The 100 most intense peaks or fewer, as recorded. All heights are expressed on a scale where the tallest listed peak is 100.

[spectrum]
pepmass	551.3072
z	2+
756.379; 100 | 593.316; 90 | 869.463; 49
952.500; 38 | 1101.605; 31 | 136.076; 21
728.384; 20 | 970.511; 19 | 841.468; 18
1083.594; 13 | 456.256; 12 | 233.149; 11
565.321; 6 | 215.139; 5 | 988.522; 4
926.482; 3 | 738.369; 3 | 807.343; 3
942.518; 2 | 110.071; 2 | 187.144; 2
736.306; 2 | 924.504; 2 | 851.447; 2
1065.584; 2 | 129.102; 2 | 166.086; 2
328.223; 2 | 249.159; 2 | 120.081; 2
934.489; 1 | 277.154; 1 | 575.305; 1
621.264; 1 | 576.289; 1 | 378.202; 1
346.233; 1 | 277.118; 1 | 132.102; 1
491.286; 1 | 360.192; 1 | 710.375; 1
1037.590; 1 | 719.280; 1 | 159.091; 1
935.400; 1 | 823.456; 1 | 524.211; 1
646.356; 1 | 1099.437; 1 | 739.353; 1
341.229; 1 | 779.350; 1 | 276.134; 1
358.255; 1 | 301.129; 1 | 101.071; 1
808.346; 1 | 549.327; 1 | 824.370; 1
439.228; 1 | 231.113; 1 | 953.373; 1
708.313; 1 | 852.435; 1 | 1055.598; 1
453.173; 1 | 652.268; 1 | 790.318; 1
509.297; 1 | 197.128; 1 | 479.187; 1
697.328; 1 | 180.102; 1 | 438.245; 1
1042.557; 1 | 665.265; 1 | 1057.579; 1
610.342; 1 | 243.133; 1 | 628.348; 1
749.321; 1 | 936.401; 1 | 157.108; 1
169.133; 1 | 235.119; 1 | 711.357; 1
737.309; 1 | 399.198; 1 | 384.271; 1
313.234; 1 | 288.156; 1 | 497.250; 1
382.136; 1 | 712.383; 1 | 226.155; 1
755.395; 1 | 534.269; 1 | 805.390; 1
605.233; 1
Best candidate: RALDHYLTL
Estimated probability: 0.99
Chemical formula: C50H80N14O14; Monoisotopic mass: 1100.5978 Da; Precursor mass error: +1.8 ppm; Bonds covered: 6 of 8
Identified fragments: 110.071 imm(H); 132.102 y1; 136.076 imm(Y); 215.139 y2-H2O; 233.149 y2; 249.159 int. YL-CO; 277.154 int. YL; 288.156 b5-H2O 2+; 301.129 int. HY; 313.234 a3; 328.223 y3-H2O; 341.229 b3; 346.233 y3; 360.192 int. YLT-H2O; 378.202 int. YLT; 438.245 b4-H2O; 439.228 b4-NH3; 456.256 b4; 491.286 y4-H2O; 509.297 y4; 565.321 a5; 575.305 b5-H2O; 576.289 b5-NH3; 593.316 b5; 628.348 y5-H2O; 646.356 y5; 728.384 a6; 738.369 b6-H2O; 739.353 b6-NH3; 756.379 b6; 841.468 a7; 851.447 b7-H2O; 852.435 b7-NH3; 869.463 b7; 942.518 a8; 952.500 b8-H2O; 970.511 b8; 1101.605 prec

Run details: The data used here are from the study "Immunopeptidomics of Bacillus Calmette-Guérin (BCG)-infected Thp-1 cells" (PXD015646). The sample: organism: Homo sapiens infected with Mycobacterium bovis BCG; strain: THP-1; material: macrophage-like cells (PMA-differentiated); treatment: infection with BCG-GFP; extract: HLA class I-bound peptides (W6/32 immunoprecipitation); fraction: pooled even HPLC fractions. The experiment did not involve protease digestion of the sample. Instrument = Orbitrap Fusion Lumos.